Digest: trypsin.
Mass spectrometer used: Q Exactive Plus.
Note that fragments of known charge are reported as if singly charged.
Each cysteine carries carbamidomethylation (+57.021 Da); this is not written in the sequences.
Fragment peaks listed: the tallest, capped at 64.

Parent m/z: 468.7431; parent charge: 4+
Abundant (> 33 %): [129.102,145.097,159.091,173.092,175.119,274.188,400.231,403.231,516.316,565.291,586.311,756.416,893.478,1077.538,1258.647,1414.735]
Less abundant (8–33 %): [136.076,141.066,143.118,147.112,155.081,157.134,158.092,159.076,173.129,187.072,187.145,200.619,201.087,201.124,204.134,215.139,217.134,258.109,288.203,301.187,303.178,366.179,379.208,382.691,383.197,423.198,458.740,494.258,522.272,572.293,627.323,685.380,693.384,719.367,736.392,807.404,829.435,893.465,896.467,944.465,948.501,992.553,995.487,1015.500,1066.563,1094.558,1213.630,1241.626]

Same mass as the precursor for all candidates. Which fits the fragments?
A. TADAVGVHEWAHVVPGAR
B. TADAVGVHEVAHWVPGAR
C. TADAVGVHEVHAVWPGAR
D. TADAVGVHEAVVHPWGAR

Chosen: C (TADAVGVHEVHAVWPGAR). Match counts for b and y ions: 8 for A, 10 for B, 12 for C and 7 for D.

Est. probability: 99%
Fragment annotation:
  145.097 a(2)
  155.081 b(2)-H2O
  158.092 y(1)-NH3
  159.091 imm W
  173.092 b(2)
  175.119 y(1)
  200.619 y(4)²⁺
  258.109 ADA internal
  303.178 y(3)
  366.179 VHE internal
  400.231 y(4)
  423.198 GVHE internal
  494.258 HAVW internal
  586.311 y(5)
  685.380 y(6)
  756.416 y(7)
  893.478 y(8)
  992.553 y(9)
  1241.626 y(11)-NH3
  1258.647 y(11)
  1414.735 y(13)